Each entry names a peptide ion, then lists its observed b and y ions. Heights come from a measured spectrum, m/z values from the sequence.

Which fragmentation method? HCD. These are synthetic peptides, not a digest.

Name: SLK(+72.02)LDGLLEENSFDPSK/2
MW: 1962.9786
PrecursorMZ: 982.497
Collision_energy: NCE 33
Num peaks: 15
147.113 57 y1
201.123 31 b2
234.145 12 y2
331.198 88 y3
401.239 100 b3
446.225 22 y4
593.293 13 y5
794.368 22 y7
923.411 20 y8
1052.453 27 y9
1165.537 56 y10
1278.621 19 y11
1335.643 29 y12
1450.670 56 y13
1563.754 40 y14

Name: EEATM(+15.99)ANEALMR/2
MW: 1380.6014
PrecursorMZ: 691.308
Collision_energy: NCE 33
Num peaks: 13
175.119 100 y1
259.092 23 b2
306.159 19 y2
330.130 9 b3
419.243 15 y3
476.223 6 y8 2+
490.281 11 y4
619.323 20 y5
733.366 45 y6
804.403 83 y7
951.439 18 y8
1052.486 14 y9
1123.523 12 y10

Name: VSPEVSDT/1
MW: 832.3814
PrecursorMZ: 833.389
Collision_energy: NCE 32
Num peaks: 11
120.066 3 y1
187.108 9 b2
235.092 14 y2
284.160 3 b3
322.124 6 y3
413.203 91 b4
421.193 17 y4
512.271 20 b5
599.304 5 b6
647.288 100 y6
734.320 6 y7

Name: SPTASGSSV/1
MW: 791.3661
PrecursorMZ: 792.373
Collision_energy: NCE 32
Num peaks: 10
185.092 39 b2
205.118 51 y2
286.140 43 b3
357.177 85 b4
436.204 32 y5
444.209 100 b5
501.230 34 b6
507.241 39 y6
588.262 60 b7
705.341 56 y8